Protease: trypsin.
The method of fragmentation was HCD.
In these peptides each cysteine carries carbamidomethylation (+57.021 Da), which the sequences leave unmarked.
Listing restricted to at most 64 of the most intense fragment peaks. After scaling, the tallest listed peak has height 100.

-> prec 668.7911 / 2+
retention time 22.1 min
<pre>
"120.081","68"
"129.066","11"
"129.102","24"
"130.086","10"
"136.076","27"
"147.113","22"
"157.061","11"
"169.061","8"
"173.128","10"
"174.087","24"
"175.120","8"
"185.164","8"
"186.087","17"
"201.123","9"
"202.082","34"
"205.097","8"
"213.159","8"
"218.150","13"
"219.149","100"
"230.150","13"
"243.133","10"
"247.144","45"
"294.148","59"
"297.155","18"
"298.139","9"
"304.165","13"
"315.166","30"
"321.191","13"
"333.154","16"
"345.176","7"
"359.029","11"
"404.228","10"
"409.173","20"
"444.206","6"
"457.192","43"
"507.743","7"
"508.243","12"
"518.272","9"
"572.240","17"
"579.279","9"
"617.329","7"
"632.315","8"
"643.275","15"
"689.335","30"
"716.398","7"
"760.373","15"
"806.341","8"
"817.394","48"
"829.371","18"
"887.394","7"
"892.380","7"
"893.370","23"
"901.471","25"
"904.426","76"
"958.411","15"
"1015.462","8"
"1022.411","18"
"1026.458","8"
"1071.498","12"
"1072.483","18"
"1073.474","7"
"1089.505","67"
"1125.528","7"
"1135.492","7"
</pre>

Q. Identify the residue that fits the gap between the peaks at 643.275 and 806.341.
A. The residue matching the gap of 163.066 is tyrosine (Y), residue mass 163.063.

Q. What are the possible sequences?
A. NSLESYAYN(deam)M(ox)K - 99%

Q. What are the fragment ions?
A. 129.102 [y(1)-H2O]; 130.086 [y(1)-NH3]; 136.076 [imm. Y]; 147.113 [y(1)]; 174.087 [a(2)]; 202.082 [b(2)]; 230.150 [y(2)-CH4SO]; 294.148 [y(2)]; 297.155 [b(3)-H2O]; 298.139 [b(3)-NH3]; 315.166 [b(3)]; 345.176 [y(3)-CH4SO]; 409.173 [y(3)]; 444.206 [b(4)]; 508.243 [y(4)-CH4SO]; 572.240 [y(4)]; 579.279 [y(5)-CH4SO]; 643.275 [y(5)]; 806.341 [y(6)]; 829.371 [y(7)-CH4SO]; 893.370 [y(7)]; 958.411 [y(8)-CH4SO]; 1022.411 [y(8)]; 1071.498 [y(9)-CH4SO]; 1135.492 [y(9)]

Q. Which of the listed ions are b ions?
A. b2, b3 and b4.